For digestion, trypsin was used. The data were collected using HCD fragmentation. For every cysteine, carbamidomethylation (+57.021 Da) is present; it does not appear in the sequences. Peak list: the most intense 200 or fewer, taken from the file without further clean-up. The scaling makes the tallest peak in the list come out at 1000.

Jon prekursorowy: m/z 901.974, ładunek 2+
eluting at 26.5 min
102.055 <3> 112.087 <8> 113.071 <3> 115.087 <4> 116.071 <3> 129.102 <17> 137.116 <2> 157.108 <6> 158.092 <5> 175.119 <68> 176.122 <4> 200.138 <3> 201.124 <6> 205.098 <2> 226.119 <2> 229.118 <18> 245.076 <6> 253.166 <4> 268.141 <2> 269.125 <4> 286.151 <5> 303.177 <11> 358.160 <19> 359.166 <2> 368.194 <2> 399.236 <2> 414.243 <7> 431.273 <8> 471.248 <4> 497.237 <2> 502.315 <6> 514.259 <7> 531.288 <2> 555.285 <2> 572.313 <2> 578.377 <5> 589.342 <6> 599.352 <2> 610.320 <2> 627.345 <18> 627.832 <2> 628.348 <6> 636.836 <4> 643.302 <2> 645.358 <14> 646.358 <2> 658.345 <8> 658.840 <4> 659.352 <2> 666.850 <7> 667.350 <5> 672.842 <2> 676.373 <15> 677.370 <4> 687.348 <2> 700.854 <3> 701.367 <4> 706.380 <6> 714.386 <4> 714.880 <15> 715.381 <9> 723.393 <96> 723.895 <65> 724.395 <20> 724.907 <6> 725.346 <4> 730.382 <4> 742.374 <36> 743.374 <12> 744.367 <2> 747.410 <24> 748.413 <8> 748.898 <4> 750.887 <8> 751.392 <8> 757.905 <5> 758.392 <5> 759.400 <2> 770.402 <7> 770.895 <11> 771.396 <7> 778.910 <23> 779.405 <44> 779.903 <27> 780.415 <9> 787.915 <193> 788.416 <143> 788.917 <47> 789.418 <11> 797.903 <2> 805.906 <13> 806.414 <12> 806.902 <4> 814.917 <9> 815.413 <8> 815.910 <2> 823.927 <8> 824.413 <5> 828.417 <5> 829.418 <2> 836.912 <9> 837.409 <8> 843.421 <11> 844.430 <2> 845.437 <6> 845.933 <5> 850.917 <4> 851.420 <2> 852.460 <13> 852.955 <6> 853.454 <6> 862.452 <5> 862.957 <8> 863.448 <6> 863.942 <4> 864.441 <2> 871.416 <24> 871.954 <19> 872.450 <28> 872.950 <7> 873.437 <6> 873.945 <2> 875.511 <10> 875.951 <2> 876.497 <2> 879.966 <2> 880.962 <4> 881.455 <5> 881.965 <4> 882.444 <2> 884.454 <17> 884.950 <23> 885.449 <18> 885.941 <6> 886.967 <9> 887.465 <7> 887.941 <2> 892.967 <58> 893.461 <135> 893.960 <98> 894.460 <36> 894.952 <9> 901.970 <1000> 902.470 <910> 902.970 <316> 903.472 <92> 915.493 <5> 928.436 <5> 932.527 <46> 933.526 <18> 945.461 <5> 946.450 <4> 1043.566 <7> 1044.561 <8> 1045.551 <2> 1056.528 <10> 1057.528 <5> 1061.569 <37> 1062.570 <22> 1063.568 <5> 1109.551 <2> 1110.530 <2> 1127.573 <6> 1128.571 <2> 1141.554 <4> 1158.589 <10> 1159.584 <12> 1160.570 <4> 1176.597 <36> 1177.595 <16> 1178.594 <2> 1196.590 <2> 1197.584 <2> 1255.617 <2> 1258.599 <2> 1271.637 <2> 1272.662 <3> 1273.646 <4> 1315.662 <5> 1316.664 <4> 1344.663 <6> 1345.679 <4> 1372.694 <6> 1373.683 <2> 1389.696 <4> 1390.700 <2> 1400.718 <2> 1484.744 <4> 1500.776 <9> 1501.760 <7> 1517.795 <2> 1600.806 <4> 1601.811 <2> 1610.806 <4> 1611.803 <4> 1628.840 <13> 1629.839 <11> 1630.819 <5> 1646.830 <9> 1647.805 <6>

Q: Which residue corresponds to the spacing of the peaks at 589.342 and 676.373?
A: Delta = 87.031; match: serine (S) (residue mass 87.032).

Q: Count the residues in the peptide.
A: The peptide has 16 residues.

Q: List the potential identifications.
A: LDELRDEGKASSAKQR
Probability: 0.99
Other candidates: none found

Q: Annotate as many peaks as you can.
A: Imm-E = 102.055, Imm-R-17 = 112.087, y_1-18 = 157.108, y_1-17 = 158.092, y_1 = 175.119, y_1 13C = 176.122, int. KA = 200.138, a_2 = 201.124, b_2 = 229.118, int. DE = 245.076, y_2-17 = 286.151, y_2 = 303.177, b_3 = 358.160, b_3 13C = 359.166, int. ELR = 399.236, y_3-17 = 414.243, y_3 = 431.273, b_4 = 471.248, int. DELR = 514.259, y_10^2+ = 531.288, b_10-18^2+ = 555.285, y_5-17 = 572.313, y_5 = 589.342, a_5 = 599.352, b_5-17 = 610.320, b_5 = 627.345, b_5 13C = 628.348, y_12-17^2+ = 658.345, y_12-17^2+ 13C = 658.840, y_12^2+ = 666.850, y_12^2+ 13C = 667.350, y_6 = 676.373, y_6 13C = 677.370, y_13-18^2+ = 714.386, y_13-17^2+ = 714.880, y_13-17^2+ 13C = 715.381, y_13^2+ = 723.393, y_13^2+ 13C = 723.895, y_13^2+ 13C2 = 724.395, b_6-17 = 725.346, y_7-17 = 730.382, b_6 = 742.374, b_6 13C = 743.374, y_7 = 747.410, y_7 13C = 748.413, b_14^2+ = 750.887, b_14^2+ 13C = 751.392, y_14-18^2+ = 778.910, y_14-17^2+ = 779.405, y_14-17^2+ 13C = 779.903, y_14^2+ = 787.915, y_14^2+ 13C = 788.416, y_14^2+ 13C2 = 788.917, y_14^2+ 13C3 = 789.418, b_15-18^2+ = 805.906, b_15-18^2+ 13C = 806.414, b_15^2+ = 814.917, b_15^2+ 13C = 815.413, b_15^2+ 13C2 = 815.910, y_15-17^2+ = 836.912, y_15-17^2+ 13C = 837.409, a_7 = 843.421, a_7 13C = 844.430, y_15^2+ = 845.437, y_15^2+ 13C = 845.933, b_7 = 871.416, y_8 = 875.511, precursor-18^2+ = 892.967, precursor-17^2+ = 893.461, precursor-17^2+ 13C = 893.960, precursor-17^2+ 13C2 = 894.460, precursor^2+ = 901.970, precursor^2+ 13C = 902.470, precursor^2+ 13C2 = 902.970, precursor^2+ 13C3 = 903.472, y_9-17 = 915.493, b_8 = 928.436, y_9 = 932.527, y_9 13C = 933.526, y_10-18 = 1043.566, y_10-18 13C = 1044.561, b_9 = 1056.528, b_9 13C = 1057.528, y_10 = 1061.569, y_10 13C = 1062.570, y_10 13C2 = 1063.568, b_10-18 = 1109.551, b_10 = 1127.573, b_10 13C = 1128.571, y_11-18 = 1158.589, y_11-18 13C = 1159.584, y_11 = 1176.597, y_11 13C = 1177.595, y_11 13C2 = 1178.594, b_11-18 = 1196.590, b_11-17 = 1197.584, y_12-17 = 1315.662, y_12-17 13C = 1316.664, b_14 = 1500.776, b_15-18 = 1610.806, b_15-18 13C = 1611.803

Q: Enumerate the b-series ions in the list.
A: b2, b3, b4, b5, b6, b7, b8, b9, b10, b14 and b15.

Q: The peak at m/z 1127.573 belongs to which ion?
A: The identity of the m/z 1127.573 peak is b_10: the first 10 residues (LDELRDEGKA), charge 1+.

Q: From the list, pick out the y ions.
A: y1, y2, y3, y5, y6, y7, y8, y9, y10, y11, y12, y13, y14 and y15.

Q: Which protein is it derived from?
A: Albumin (ALB, P02768), residues 206 to 221.